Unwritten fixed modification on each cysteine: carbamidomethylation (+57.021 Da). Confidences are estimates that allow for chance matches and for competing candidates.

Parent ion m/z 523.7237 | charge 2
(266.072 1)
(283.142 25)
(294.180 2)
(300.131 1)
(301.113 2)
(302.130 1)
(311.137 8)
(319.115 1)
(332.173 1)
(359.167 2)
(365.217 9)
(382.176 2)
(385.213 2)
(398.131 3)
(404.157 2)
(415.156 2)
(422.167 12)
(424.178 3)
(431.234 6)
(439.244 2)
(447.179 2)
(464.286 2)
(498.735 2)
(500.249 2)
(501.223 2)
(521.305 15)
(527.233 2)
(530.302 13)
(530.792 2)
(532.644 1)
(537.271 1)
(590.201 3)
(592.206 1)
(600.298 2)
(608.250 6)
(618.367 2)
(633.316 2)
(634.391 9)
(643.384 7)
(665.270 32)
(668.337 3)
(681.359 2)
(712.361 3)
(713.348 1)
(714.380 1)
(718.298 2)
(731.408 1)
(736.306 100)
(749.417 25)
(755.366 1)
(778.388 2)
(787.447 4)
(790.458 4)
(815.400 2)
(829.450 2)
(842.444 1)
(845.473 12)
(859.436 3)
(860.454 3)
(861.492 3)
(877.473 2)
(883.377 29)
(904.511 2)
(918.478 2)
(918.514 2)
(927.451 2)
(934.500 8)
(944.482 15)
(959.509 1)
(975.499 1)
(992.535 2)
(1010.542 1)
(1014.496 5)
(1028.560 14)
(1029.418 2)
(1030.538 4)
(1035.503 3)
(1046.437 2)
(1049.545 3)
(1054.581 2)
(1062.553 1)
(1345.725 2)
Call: YFAGWCDK (0.99)
Modified residues: only the fixed ones
Molecular formula: C49H63N11O13S
Precursor mass error: +0.1 ppm
Bond coverage: 5 of 7
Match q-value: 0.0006
Measured neutral mass: 1045.433 Da
Residues whose order the peaks leave open: C6-K8
Assigned peaks: a2 283.142, b2 311.137, b3 382.176, y3-H2O 404.157, y3 422.167, y4 608.250, y5 665.270, y6-H2O 718.298, y6 736.306, y7 883.377, p 1046.437

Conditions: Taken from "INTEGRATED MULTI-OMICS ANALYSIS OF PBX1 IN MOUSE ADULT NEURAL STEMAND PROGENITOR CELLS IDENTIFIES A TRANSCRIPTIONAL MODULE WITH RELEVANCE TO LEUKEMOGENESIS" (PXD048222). The sample was obtained from Mus musculus. Proteins were cut into peptides with trypsin. Note that the instrument was timsTOF Pro 2. Peaks come from MaxQuant's processed lists, in which most multiply charged fragments are given as 1+.